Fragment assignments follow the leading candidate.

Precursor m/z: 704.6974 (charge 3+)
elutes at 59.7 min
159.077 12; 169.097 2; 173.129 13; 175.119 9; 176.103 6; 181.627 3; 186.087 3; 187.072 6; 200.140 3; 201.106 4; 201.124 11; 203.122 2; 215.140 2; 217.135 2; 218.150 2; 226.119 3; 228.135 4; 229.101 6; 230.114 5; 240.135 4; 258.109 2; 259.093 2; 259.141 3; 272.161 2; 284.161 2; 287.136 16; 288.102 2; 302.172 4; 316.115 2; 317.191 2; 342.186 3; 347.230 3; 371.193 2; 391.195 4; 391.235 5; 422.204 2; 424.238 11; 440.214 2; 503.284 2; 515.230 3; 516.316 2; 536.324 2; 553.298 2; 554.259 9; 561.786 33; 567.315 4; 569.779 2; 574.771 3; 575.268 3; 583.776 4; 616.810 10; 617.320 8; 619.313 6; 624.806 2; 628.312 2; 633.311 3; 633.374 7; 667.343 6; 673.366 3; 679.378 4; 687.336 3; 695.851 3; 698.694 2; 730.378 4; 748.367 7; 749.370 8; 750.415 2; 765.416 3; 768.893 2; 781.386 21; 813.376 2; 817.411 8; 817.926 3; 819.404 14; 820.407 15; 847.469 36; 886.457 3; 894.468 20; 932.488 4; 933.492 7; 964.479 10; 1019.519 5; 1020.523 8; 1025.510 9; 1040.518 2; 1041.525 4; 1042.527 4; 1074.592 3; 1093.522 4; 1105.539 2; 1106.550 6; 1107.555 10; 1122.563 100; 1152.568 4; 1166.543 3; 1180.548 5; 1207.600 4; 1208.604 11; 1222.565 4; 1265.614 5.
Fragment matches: y1 at 175.119, y4 at 516.316, y5 at 679.378, y6 at 750.415, y7 at 847.469, y7²⁺ at 424.238, y10 at 1074.592, b2 at 240.135, b7 at 813.376, b11 at 1166.543, b11²⁺ at 583.776, b12 at 1265.614, b12²⁺ at 633.311, b11-H2O²⁺ at 574.771, b11-NH3²⁺ at 575.268, prec-H2O³⁺ at 698.694
Best match: [-17.0265]-QKNDDKTPQGAVPAYLLDR, 90%
Modified residues: cyclisation to pyroglutamate on the N-terminus
Elemental formula: C92H146N26O31
Monoisotopic mass: 2111.0647 Da
Precursor mass error: +2.7 ppm
Share of listed intensity explained: 14%
Neutral mass: 2111.070 Da
Looks chimeric with: TGQPMINLYTDR, charge 2, m/z 704.85; its peaks: b2 at 159.077, b3 at 287.136, y3 at 391.195, b5 at 515.230, y4 at 554.259, b6 at 628.312, y5 at 667.343, y6 at 781.386, y7 at 894.468, y8 at 1025.510, y9 at 1122.563

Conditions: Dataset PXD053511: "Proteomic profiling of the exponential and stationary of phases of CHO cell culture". Source species: Cricetulus griseus. Conditions of this sample: strain: CHO-K1GS (non-antibody producing); material: cell pellet; medium: CD FortiCHO with 4 mM L-glutamine; treatment: cycloheximide before harvest; dose: 100 µg/ml for 5 min; time: 96 h (exponential phase). The peptides come from proteins digested with trypsin. For these measurements the instrument was Orbitrap Eclipse and fragmentation was done by HCD.